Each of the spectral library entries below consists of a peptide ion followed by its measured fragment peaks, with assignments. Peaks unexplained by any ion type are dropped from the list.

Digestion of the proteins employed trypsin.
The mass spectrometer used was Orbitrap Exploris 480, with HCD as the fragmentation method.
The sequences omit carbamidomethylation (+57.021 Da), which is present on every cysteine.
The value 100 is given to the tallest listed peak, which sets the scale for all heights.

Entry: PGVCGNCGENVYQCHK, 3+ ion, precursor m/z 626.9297
129.102,"9" = y1-H2O;
133.043,"27" = imm(C(cam));
136.076,"32" = imm(Y);
147.113,"9" = y1;
155.081,"36" = b2;
187.072,"7" = int GE;
254.150,"12" = b3;
266.161,"12" = y2-H2O;
284.172,"25" = y2;
298.096,"9" = int CH;
332.102,"11" = int CGN;
368.164,"13" = y5++;
414.180,"28" = b4;
444.202,"32" = y3;
471.202,"7" = b5;
554.252,"10" = y4-H2O;
555.233,"15" = y4-NH3;
568.218,"14" = b6-NH3;
572.261,"20" = y4;
585.244,"24" = b6;
589.220,"7" = int YQCH;
735.325,"100" = y5;
785.275,"10" = b8-NH3;
802.299,"11" = b8;
834.392,"23" = y6;
948.436,"29" = y7;
1028.358,"7" = b10-NH3;
1045.383,"30" = b10;
1134.500,"13" = y9
Reliability: secure, 99%

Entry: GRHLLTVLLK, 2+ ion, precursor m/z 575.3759
129.102,"46" = y1-H2O;
130.086,"37" = y1-NH3;
147.113,"75" = y1;
201.123,"10" = int TV;
260.197,"46" = y2;
330.701,"25" = b6-H2O++;
339.705,"32" = b6++;
373.281,"16" = y3;
380.234,"37" = b7-H2O++;
389.240,"51" = b7++;
445.781,"35" = b8++;
577.357,"11" = b5;
660.393,"13" = b6-H2O;
678.405,"22" = b6;
749.478,"22" = a7;
777.473,"79" = b7;
862.564,"34" = a8;
890.557,"100" = b8;
975.645,"27" = a9;
1003.642,"38" = b9
Reliability: secure, 99%